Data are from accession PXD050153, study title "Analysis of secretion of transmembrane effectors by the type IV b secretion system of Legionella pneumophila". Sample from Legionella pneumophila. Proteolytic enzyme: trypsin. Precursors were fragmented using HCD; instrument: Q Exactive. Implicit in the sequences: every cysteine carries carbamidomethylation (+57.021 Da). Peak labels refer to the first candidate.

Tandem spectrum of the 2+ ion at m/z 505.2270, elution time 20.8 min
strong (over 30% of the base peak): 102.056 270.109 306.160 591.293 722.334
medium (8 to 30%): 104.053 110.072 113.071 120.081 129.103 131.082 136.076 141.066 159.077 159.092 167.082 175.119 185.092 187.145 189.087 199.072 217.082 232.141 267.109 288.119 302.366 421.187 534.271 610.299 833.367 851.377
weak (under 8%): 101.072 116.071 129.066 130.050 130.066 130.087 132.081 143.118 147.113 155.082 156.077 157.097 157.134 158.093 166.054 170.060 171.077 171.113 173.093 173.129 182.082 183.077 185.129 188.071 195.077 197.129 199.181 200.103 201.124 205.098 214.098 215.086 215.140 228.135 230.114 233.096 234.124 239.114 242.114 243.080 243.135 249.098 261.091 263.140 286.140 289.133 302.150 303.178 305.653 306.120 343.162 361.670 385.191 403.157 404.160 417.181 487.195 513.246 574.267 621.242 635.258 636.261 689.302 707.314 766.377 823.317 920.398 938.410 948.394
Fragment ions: 306.160 is y2, 591.293 is y5, 722.334 is y6, 270.109 is b3-H2O, 102.056 is imm(E), 851.377 is y7, 159.077 is b2, 141.066 is b2-H2O, 421.187 is y3, 131.082 is a2, 288.119 is b3, 217.082 is int(SE), 175.119 is y1, 199.072 is int(SE-H2O), 189.087 is int(SE-CO), 534.271 is y4, 833.367 is y7-H2O, 104.053 is imm(M), 938.410 is y8, 143.118 is int(GL-CO), 233.096 is int(EM-CO), 289.133 is y2-NH3, 243.080 is int(EM-H2O), 171.113 is int(GL), 286.140 is int(GLD), 158.093 is y1-NH3, 404.160 is y3-NH3, 417.181 is int(MGLD), 920.398 is y8-H2O, 361.670 is y6^2+, 574.267 is y5-NH3, 261.091 is int(EM)
Match: ASEMGLDMR 0.99
Mass error: +2.6 ppm
Share of listed intensity explained: 65%
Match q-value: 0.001
Neutral mass: 1008.439 Da
Stretches of unproven order: none